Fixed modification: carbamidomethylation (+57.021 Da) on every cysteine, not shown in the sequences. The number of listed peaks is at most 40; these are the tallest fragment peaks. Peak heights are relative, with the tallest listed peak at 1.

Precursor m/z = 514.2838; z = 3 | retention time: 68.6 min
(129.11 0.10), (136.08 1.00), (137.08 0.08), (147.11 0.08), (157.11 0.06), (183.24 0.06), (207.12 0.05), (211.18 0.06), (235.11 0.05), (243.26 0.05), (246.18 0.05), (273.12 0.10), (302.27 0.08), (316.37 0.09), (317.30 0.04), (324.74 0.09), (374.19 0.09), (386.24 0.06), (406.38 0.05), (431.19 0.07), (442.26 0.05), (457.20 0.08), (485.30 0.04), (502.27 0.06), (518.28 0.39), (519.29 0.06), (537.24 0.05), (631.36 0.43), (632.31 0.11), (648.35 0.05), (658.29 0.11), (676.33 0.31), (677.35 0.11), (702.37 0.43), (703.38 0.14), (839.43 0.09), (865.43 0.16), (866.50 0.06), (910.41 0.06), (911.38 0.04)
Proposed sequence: SSKPIYYALSNAVK
Match probability: 0.99
Could also be: none found
Modified residues: none
Molecular formula: C71H113N17O21
Calculated mass: 1539.8297 Da
Explained intensity: 77%
Bonds covered: 7 of 13
Organism: Danio rerio
Precursor neutral mass: 1539.830 Da
Residues whose order the peaks leave open: S1-Y6, N11-A12
Annotation:
m/z 136.08: Y immonium
m/z 702.37: y7
m/z 631.36: y6
m/z 518.28: y5
m/z 676.33: b6
m/z 865.43: y8
m/z 703.38: y7 13C
m/z 677.35: b6 13C
m/z 632.31: y6 13C
m/z 658.29: b6-H2O
m/z 129.11: y1-H2O
m/z 839.43: b7
m/z 316.37: y6(2+)
m/z 147.11: y1
m/z 431.19: y4
m/z 519.29: y5 13C
m/z 866.50: y8 13C
m/z 910.41: b8
m/z 157.11: b2-H2O
m/z 246.18: y2
m/z 911.38: b8 13C

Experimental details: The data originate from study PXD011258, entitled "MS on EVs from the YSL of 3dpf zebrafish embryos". Organism(s): Danio rerio. Conditions of this sample: material: extracellular vesicles. The enzyme used for digestion was trypsin. MS2 spectra: HCD, acquired on LTQ Orbitrap. Fragment m/z values are accurate only to about 0.5.